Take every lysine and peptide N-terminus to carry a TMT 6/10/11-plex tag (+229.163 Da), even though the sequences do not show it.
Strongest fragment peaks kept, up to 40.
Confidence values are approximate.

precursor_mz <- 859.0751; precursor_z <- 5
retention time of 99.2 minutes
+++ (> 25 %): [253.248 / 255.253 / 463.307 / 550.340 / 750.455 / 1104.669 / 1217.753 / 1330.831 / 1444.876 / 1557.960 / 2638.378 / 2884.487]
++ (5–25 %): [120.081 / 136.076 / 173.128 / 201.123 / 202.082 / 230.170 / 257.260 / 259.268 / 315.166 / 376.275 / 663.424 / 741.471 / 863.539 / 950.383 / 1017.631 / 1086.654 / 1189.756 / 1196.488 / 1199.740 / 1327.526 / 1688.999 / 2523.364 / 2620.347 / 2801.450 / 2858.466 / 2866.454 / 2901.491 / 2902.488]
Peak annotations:
mz,ion
2638.378,b19
1444.876,b9
2884.487,b21-18
550.340,y3
750.455,y5
1217.753,b7
1330.831,b8
1557.960,b10
1104.669,b6
463.307,y2
2801.450,b20
230.170,cleaved tag
376.275,y1
2523.364,b18
2902.488,b21
136.076,Imm-Y
863.539,y6
663.424,y4
1086.654,b6-18
2620.347,b19-18
1189.756,a7
1017.631,b5
1688.999,b11
1199.740,b7-18
201.123,int SL
315.166,int LSN
202.082,int SN
173.128,int SL-28
Top hit: KESLTSLLNLMAAYREEDDYTVLSNLISISSK, 99%
Precursor error: +2.6 ppm
Share of listed intensity explained: 84%
Backbone bonds with an ion: 17 of 31
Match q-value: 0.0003
Precursor neutral mass: 4290.339 Da
Order not fixed by the main ion series: K1-T5, A12-D18, V22-L26

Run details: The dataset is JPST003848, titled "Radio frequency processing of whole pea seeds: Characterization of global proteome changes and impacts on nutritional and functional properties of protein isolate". The sample was obtained from Lathyrus oleraceus subsp. oleraceus. Conditions of this sample: material: seed protein isolate. Cleaved with trypsin. The measurements were made on Q Exactive.